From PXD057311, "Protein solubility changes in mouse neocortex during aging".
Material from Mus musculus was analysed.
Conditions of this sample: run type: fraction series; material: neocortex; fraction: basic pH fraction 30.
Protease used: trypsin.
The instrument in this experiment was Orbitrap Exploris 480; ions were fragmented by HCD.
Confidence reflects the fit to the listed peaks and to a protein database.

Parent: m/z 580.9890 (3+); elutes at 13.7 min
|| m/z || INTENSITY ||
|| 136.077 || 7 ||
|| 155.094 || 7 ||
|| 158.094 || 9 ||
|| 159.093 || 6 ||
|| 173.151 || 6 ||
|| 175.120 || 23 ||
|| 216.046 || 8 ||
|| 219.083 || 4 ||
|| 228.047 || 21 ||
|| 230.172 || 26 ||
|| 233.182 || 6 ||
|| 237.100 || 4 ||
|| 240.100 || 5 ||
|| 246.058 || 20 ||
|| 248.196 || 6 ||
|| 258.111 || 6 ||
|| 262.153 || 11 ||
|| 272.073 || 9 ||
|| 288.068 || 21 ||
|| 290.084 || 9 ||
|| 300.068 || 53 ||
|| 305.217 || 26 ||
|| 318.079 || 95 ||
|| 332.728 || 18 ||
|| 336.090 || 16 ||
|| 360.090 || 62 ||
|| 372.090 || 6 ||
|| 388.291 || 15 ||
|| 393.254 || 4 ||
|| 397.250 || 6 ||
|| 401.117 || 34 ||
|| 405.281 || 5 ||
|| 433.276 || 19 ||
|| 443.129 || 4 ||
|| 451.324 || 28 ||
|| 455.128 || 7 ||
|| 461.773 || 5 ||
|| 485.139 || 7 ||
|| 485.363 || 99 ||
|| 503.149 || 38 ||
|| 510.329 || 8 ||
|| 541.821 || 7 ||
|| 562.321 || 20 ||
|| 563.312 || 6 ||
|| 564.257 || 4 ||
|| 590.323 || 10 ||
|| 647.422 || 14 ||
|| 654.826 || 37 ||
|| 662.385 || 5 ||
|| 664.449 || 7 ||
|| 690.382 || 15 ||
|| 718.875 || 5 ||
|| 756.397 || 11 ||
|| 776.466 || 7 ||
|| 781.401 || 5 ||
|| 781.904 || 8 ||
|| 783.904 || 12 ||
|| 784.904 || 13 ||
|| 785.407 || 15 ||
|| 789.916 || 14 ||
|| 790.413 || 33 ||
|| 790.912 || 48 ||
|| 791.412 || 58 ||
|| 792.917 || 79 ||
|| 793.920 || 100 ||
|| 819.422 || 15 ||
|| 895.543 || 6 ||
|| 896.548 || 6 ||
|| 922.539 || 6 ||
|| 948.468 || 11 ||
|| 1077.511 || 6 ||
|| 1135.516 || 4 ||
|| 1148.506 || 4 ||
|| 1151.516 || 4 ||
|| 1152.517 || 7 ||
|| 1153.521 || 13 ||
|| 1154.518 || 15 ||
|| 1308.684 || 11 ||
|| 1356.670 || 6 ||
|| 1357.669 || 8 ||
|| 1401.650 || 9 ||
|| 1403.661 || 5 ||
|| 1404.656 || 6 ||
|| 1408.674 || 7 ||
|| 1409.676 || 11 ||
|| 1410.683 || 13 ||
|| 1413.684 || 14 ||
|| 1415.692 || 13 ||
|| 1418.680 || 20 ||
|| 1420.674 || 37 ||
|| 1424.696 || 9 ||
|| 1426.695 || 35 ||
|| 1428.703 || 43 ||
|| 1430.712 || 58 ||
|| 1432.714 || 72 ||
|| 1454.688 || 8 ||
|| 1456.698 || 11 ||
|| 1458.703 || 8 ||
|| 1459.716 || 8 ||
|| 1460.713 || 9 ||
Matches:
1. [+304.2071]-QEQEEEGRK[+304.2071]: 90%
Modified residues: a TMTpro tag on the N-terminus and a TMTpro tag on K9
Precursor error: +8.7 ppm
Backbone bonds with an ion: 7 of 8
From protein: Cytosolic acyl coenzyme A thioester hydrolase (Acot7, Q91V12)
Taxon: Mus musculus
Precursor neutral mass: 1739.945 Da
Assigned peaks: [(305.217, "whole tag"), (332.728, "y3++"), (397.250, "y4++"), (405.281, "a1"), (433.276, "b1"), (451.324, "y1"), (461.773, "y5++"), (562.321, "b2"), (590.323, "y7++"), (647.422, "y3-NH3"), (662.385, "a3"), (664.449, "y3"), (690.382, "b3"), (776.466, "y4-NH3"), (819.422, "b4"), (922.539, "y5"), (948.468, "b5"), (1077.511, "b6"), (1308.684, "y8")]